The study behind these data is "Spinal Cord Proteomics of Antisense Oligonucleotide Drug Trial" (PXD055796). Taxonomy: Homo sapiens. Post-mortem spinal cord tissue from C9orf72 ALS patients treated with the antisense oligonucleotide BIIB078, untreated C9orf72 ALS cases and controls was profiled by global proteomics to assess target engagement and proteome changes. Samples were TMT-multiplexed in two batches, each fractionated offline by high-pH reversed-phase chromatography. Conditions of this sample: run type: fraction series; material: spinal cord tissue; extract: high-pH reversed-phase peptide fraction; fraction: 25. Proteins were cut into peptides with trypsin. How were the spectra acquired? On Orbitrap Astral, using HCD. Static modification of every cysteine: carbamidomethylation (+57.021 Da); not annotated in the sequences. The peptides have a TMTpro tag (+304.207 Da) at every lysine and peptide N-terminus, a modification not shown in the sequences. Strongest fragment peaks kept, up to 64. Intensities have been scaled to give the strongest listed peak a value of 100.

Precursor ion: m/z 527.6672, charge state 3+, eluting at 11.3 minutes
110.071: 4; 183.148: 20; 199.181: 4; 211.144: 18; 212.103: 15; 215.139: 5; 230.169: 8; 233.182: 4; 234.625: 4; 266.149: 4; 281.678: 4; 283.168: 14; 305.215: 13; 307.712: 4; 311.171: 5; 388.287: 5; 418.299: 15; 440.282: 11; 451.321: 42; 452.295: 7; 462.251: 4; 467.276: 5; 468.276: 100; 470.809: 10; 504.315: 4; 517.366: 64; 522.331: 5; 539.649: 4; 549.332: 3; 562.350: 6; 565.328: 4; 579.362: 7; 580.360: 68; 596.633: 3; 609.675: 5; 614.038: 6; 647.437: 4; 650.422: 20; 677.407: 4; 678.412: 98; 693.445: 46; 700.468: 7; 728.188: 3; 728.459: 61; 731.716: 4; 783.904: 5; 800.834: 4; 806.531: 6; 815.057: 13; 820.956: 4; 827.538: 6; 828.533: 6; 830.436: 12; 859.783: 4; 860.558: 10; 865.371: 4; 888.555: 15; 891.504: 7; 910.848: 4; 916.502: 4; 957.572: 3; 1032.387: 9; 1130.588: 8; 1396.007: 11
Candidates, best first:
#1 YPLPLIEK (0.99)
Modifications: only the fixed ones
Elemental formula: C64[13C]14H127N11[15N]4O18
Theoretical neutral mass: 1579.9835 Da
Error: -2.3 ppm
Intensity explained: 55%
Bonds covered: 7 of 7
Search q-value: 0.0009
Protein's organism: Homo sapiens
Stretches of unproven order: none
Ion assignments: y1 at 451.321; y2 at 580.360; y3 at 693.445; y4 at 806.531; y5++ at 452.295; b1 at 468.276; b2 at 565.328; b3 at 678.412; b5 at 888.555; y2-H2O at 562.350; y2-H2O++ at 281.678; a1 at 440.282; a3 at 650.422; a5 at 860.558; int(PL-CO) at 183.148; int(PL) at 211.144; tag ion at 305.215